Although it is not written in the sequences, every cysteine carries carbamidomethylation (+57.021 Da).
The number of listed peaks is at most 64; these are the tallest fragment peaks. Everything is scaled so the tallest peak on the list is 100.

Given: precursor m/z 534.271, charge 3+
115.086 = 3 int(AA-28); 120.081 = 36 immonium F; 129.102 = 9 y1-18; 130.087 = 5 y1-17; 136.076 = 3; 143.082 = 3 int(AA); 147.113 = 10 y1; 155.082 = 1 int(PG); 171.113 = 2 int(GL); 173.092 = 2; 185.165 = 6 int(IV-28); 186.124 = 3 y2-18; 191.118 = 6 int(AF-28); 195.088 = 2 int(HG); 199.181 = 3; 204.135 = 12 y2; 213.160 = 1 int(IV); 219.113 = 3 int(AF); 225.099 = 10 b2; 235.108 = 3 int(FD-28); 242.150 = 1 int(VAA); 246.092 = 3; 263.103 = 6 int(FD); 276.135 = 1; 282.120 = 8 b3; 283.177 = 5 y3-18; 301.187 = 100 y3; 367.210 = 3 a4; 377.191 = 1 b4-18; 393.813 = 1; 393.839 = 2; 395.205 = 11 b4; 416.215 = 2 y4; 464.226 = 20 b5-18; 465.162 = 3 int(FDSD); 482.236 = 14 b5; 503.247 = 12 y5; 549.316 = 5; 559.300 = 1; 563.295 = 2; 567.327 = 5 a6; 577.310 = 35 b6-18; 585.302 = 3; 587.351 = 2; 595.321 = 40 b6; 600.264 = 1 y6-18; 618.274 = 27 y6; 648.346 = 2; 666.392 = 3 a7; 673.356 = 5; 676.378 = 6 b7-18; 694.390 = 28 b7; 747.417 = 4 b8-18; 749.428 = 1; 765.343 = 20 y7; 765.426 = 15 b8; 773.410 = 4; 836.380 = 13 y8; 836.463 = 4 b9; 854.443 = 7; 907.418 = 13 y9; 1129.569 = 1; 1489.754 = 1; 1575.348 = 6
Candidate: SHGLSIVAAFDSDPGK
Confidence: 99%
Alternatives: none found
Molecular formula: C70H109N19O24
Explained intensity: 90%
Bond coverage: 14 of 15
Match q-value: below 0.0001
Protein match: Redox-sensing transcriptional repressor Rex (rex, A0AAE6ISE7)
Position in protein: 107-122
Precursor neutral mass: 1599.791 Da
Order taken from the database: S1-H2

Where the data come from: The sample: organism: Treponema phagedenis; material: cell pellet. Enzyme used for proteolysis: trypsin. The spectra were recorded on Q Exactive.